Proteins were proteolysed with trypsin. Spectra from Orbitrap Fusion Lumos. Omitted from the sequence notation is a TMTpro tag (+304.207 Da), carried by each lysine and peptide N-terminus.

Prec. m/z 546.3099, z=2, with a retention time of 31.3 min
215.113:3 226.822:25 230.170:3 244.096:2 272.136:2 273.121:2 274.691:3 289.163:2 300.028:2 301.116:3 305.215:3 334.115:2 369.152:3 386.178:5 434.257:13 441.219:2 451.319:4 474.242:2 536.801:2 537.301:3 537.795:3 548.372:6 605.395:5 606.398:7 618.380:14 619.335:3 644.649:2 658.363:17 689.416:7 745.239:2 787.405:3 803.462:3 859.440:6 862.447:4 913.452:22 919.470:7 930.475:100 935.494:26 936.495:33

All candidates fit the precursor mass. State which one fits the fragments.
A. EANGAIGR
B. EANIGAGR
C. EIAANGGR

Which one? C, EIAANGGR. Count of matched b and y ions: 3 for A, 3 for B and 7 for C.

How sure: 95%
Fragment matches:
215.113  y2-17
272.136  y3-17
289.163  y3
305.215  intact tag
386.178  y4-17
434.257  b1
474.242  y5
537.301  precursor-18^2
537.795  precursor-17^2
618.380  b3
658.363  y7
689.416  b4
803.462  b5